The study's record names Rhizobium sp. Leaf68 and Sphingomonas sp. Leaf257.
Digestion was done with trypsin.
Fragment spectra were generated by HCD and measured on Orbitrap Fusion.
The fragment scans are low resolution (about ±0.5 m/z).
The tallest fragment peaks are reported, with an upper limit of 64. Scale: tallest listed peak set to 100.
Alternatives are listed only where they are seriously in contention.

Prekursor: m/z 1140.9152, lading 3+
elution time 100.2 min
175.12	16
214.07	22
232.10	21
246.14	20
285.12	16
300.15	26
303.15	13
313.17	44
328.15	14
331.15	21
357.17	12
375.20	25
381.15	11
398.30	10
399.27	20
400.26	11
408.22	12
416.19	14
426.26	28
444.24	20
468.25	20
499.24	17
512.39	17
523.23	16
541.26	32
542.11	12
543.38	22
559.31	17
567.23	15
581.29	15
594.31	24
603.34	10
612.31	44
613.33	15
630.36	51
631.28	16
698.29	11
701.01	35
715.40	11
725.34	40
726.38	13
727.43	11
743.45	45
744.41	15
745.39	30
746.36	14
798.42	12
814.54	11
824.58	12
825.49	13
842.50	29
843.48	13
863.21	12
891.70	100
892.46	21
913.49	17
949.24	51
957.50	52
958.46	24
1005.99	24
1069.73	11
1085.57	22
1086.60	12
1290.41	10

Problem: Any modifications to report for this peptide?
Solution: Modifications to report: none.

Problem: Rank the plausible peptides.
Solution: SGSVLDALVAQGANQIDGPNLSIDKPDAALDEAR - 0.99

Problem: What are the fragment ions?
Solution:
m/z 175.12: y1
m/z 246.14: y2
m/z 375.20: y3
m/z 603.34: y5
m/z 745.39: y7
m/z 957.50: y9
m/z 1085.57: y10
m/z 543.38: y10^2+
m/z 701.01: y13^2+
m/z 891.70: y17^2+
m/z 949.24: y18^2+
m/z 1005.99: y19^2+
m/z 1069.73: y20^2+
m/z 1290.41: y25^2+
m/z 232.10: b3
m/z 331.15: b4
m/z 444.24: b5
m/z 559.31: b6
m/z 630.36: b7
m/z 743.45: b8
m/z 842.50: b9
m/z 913.49: b10
m/z 357.17: y3-H2O
m/z 214.07: b3-H2O
m/z 313.17: b4-H2O
m/z 426.26: b5-H2O
m/z 541.26: b6-H2O
m/z 612.31: b7-H2O
m/z 725.34: b8-H2O
m/z 303.15: a4
m/z 715.40: a8
m/z 814.54: y15^2+ or a9
m/z 542.11: b6-H2O 13C
m/z 613.33: b7-H2O 13C
m/z 631.28: b7 13C
m/z 726.38: b8-H2O 13C
m/z 744.41: b8 13C
m/z 746.36: y7 13C
m/z 843.48: b9 13C
m/z 958.46: y9 13C
m/z 1086.60: y10 13C

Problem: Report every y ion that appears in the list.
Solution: y1, y2, y3, y5, y7, y9, y10, y13, y17, y18, y19, y20 and y25.